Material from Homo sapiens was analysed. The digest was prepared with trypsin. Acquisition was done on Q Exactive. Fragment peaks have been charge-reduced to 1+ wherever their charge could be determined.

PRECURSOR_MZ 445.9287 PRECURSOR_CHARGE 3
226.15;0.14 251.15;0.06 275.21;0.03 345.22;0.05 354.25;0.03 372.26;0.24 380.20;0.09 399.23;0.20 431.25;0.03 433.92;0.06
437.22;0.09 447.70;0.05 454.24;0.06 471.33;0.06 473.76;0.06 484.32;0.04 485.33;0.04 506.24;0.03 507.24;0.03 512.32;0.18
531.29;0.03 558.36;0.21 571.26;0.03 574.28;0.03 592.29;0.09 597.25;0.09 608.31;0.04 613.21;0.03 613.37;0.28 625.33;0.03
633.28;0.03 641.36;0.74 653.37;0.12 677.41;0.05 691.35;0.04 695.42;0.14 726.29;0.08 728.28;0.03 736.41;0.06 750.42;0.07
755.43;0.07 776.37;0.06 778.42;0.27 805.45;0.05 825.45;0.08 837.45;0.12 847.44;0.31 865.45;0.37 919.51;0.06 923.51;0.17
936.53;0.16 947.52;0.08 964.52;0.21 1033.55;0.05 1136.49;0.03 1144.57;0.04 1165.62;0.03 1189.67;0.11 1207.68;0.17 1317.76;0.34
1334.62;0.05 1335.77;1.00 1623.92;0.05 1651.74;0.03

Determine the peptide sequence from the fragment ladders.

Taking the precursor at m/z 445.9287 with its charge of 3+, we get a neutral mass of 1334.764 Da.

y series from the C-terminal end, starting value H2O + H+ (19.018):
y2 275.21: +256.19 = a mass that would fit K + K
y3 372.26: +97.05 = P
y4 471.33: +99.07 = V
y5 558.36: +87.03 = S
y6 695.42: +137.06 = H
Beyond the last y ion, up to the whole peptide (MH+): 640.35 = an unresolved gap

b-ion series, N-terminus onward, starting at 1.007 (a proton):
b(n) 399.23: +398.22 = an unresolved gap
b(n) 512.32: +113.09 = L/I
b(n) 641.36: +129.04 = E
b(n) 778.42: +137.06 = H
b(n) 865.45: +87.03 = S
b(n) 964.52: +99.07 = V
b(n) 1189.67: +225.15 = tentatively K + P, order unknown
The whole peptide (MH+ - H2O) lies 128.09 above the last b ion, matching K

b 1189.67 plus y 275.21 differs from the neutral mass plus two protons by 128.10 = K

These singly charged ions give only part of the sequence: [398.22]LEHSVPKK. Each L may be isoleucine.

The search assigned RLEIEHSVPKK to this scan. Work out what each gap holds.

398.22 Da is RLE, whose residues add up to 398.228.
Peptide mass: 1334.767 Da (calculated).

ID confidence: secure, 99%
Peak assignments: 226.15 int PK, 275.21 y2, 354.25 y3-H2O, 372.26 y3, 380.20 int IEH, 399.23 b3, 471.33 y4, 473.76 b8-H2O++, 484.32 a4, 512.32 b4, 531.29 b9++, 558.36 y5, 613.37 a5, 641.36 b5, 677.41 y6-H2O, 695.42 y6, 750.42 a6, 778.42 b6, 837.45 a7, 847.44 b7-H2O, 865.45 b7, 936.53 a8, 964.52 b8, 1189.67 b10, 1335.77 prec